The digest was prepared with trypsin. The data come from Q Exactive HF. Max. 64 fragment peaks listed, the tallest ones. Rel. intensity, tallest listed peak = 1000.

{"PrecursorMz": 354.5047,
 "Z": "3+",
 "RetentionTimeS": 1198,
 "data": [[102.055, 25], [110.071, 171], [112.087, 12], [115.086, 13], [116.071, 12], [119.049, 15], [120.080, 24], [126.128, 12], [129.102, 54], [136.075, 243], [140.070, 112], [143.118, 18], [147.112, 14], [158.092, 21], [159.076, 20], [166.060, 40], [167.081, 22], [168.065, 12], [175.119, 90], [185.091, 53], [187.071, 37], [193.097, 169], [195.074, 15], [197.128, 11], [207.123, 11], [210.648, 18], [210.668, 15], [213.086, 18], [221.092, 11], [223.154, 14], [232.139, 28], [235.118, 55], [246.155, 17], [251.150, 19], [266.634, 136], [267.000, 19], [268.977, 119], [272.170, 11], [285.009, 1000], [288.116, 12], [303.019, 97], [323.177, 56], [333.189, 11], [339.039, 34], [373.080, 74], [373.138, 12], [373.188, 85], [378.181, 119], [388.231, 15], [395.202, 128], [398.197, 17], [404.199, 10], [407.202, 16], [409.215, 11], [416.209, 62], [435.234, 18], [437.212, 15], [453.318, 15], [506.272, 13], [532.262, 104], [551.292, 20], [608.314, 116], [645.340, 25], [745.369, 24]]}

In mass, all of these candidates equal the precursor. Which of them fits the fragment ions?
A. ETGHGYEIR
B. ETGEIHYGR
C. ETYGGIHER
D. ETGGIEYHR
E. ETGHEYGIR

Option B, ETGEIHYGR.

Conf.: 0.99
Marked peaks: 175.119: y1, 232.139: y2, 395.202: y3, 532.262: y4, 266.634: y4^2, 645.340: y5, 323.177: y5^2, 416.209: y7^2, 288.116: b3, 158.092: y1-NH3, 378.181: y3-NH3, 407.202: y7-H2O^2, 213.086: b2-H2O, 102.055: a1, 437.212: int GEIH, 110.071: H immonium, 112.087: R-NH3 immonium, 136.075: Y immonium